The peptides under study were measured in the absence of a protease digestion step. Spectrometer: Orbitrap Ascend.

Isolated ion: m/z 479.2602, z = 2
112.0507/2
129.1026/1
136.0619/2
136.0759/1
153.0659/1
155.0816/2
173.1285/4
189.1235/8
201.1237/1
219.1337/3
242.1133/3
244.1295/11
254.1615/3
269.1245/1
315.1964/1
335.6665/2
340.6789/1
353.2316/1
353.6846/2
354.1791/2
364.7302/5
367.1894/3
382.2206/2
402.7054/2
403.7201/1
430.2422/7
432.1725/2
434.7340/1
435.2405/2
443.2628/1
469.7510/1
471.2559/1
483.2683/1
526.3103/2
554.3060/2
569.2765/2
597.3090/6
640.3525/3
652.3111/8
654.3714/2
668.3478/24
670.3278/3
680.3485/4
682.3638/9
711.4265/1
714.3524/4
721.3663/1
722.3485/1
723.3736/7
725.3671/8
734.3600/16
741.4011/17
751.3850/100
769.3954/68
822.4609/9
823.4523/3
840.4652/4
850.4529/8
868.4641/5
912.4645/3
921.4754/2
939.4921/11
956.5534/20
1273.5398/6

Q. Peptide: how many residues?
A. Peptide length = 9 residues.

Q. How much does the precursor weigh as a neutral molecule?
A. 956.506 Da. Working: subtract the proton mass 1.00728 from the m/z, then multiply by 2.

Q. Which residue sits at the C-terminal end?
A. Alanine [A].

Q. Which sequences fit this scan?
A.
- RPQTNATVA, 0.99

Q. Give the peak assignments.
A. 173.1285 (internal TV-CO), 189.1235 (y2), 201.1237 (internal TV), 254.1615 (b2), 382.2206 (b3), 434.7340 (b8++), 483.2683 (b4), 597.3090 (b5), 640.3525 (a6), 668.3478 (b6), 741.4011 (a7), 751.3850 (b7-H2O), 769.3954 (b7), 840.4652 (a8), 850.4529 (b8-H2O), 868.4641 (b8)